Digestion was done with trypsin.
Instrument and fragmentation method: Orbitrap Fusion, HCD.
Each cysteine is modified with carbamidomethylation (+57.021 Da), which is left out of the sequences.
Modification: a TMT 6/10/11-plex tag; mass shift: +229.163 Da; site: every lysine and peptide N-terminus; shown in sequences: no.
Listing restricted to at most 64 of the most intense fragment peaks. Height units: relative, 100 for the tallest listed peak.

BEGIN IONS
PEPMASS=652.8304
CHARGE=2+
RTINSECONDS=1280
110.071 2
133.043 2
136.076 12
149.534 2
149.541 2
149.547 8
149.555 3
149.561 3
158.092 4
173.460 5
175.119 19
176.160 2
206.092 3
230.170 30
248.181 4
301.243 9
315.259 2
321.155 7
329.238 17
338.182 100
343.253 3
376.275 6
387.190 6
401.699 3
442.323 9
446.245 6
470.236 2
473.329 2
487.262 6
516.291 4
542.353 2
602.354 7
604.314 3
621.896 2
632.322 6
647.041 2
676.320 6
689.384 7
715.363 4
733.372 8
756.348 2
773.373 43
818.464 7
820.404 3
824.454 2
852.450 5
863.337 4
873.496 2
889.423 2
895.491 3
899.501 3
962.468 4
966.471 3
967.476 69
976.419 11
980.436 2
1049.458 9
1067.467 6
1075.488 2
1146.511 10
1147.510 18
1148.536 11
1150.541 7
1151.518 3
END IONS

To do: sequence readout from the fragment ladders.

Given a precursor m/z of 652.8304 and a charge of 2+, the neutral mass equals 1303.646 Da.

y ladder, starting at 19.018 for water plus a proton, read from the C-terminus:
y1 175.119: +156.101 = R
y2 338.182: +163.063 = Y
y? 863.337: +525.155 = a stretch that the mass alone does not identify
y? 976.419: +113.082 = L/I
From the last y ion up to MH+: 328.23 = V with the terminal +229.16

b ions: N-terminus first, starting mass one proton (1.007):
b1 329.238: +328.231 = V with the terminal +229.16
b2 442.323: +113.085 = L/I
b3 602.354: +160.031 = C(+57.02)
b4 689.384: +87.030 = S
b5 852.450: +163.066 = Y
b6 967.476: +115.026 = D
From the final b ion to the full peptide (MH+, water subtracted): 319.17 = perhaps R + Y (order unknown)

Peptide matched to the spectrum: VLCSYDYR, computed mass 1303.643 Da. Telling L from I takes more than these masses.

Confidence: 99%
Fragment matches: 175.119 (y1+); 338.182 (y2+); 863.337 (y6+); 976.419 (y7+); 329.238 (b1+); 442.323 (b2+); 602.354 (b3+); 689.384 (b4+); 852.450 (b5+); 967.476 (b6+); 158.092 (y1-NH3+); 321.155 (y2-NH3+); 301.243 (a1+); 824.454 (a5+); 133.043 (imm. C(cam)); 136.076 (imm. Y); 230.170 (tag ion)
Likely co-fragmented peptide: LAQFEPSQR/2 at m/z 652.86, with 487.262 (y4+); 542.353 (b3+); 818.464 (b5+); 962.468 (y8+)